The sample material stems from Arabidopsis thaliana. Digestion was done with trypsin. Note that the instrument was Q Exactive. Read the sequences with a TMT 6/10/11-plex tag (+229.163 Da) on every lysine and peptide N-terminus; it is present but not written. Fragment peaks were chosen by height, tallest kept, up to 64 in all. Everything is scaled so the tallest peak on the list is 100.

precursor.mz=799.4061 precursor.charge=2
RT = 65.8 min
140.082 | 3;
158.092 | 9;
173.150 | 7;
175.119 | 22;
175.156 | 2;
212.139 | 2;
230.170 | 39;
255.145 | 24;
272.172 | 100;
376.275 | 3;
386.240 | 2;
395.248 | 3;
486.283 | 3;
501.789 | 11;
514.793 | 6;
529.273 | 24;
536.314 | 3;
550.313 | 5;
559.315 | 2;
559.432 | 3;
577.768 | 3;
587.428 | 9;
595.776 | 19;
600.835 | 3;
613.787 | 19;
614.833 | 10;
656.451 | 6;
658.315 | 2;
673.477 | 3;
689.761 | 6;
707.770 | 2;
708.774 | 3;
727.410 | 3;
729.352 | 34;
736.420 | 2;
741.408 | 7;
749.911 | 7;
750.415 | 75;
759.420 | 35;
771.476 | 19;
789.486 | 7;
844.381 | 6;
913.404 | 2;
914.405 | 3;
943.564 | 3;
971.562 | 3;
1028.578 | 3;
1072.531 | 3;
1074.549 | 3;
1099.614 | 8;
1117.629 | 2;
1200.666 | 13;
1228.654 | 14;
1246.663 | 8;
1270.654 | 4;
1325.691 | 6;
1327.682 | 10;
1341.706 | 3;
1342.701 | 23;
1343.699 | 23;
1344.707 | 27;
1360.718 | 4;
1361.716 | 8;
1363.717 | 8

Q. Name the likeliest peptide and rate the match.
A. {"KS(ph)DAEGAEPR": "99%"}

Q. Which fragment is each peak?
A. 272.17: y2; 750.42: prec-H3PO4(2+); 230.17: tag ion; 729.35: y7; 529.27: y5; 255.15: y2-NH3; 175.12: y1; 771.48: b3-H3PO4; 1228.65: b8-H3PO4; 614.83: b8-H3PO4(2+); 587.43: b1; 158.09: y1-NH3; 1099.61: b7-H3PO4; 656.45: b2-H3PO4; 844.38: y8; 514.79: b6-H3PO4(2+); 550.31: b7-H3PO4(2+); 1028.58: b6-H3PO4; 971.56: b5-H3PO4; 914.41: y9-H3PO4 iso1; 559.43: a1; 486.28: b5-H3PO4(2+); 736.42: b2-H2O; 913.40: y9-H3PO4; 658.32: y6

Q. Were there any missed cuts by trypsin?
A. 1 skipped, after K1.

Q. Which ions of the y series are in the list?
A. y1, y2, y5, y6, y7 and y8.